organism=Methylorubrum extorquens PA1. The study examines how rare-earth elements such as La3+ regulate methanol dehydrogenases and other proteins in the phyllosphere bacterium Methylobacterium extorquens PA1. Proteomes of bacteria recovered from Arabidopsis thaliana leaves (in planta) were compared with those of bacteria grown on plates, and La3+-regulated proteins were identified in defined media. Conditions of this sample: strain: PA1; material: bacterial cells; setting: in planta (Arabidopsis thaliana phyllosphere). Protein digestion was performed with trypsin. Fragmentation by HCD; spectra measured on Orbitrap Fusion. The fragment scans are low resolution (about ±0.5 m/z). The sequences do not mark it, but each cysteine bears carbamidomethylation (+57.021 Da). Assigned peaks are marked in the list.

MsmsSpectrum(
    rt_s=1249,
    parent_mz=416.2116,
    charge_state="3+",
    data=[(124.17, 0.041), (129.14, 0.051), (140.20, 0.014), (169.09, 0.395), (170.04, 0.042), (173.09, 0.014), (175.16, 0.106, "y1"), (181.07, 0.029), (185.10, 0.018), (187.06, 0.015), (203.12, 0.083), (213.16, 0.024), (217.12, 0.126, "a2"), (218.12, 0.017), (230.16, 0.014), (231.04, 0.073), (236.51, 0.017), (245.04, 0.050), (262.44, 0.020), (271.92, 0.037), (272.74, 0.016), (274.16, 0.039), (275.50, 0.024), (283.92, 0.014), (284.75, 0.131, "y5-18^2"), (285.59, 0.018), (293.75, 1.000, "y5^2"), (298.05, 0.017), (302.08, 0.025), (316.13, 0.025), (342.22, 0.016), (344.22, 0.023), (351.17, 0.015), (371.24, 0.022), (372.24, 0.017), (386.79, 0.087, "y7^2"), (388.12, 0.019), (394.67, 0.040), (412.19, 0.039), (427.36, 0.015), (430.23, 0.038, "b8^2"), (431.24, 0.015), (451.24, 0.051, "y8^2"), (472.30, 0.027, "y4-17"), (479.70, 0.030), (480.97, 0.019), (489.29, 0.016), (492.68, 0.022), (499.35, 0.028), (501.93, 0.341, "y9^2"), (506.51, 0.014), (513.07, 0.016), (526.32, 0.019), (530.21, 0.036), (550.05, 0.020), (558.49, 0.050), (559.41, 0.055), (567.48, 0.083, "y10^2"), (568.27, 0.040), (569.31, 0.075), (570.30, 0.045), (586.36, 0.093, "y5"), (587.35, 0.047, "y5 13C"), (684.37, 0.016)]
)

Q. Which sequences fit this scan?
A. LMTEADPTGRR
Est. probability: 99%

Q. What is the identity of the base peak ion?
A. The m/z 293.75 peak is y5^2, meaning the last 5 residues (PTGRR), charge 2+.

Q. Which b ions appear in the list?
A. b8.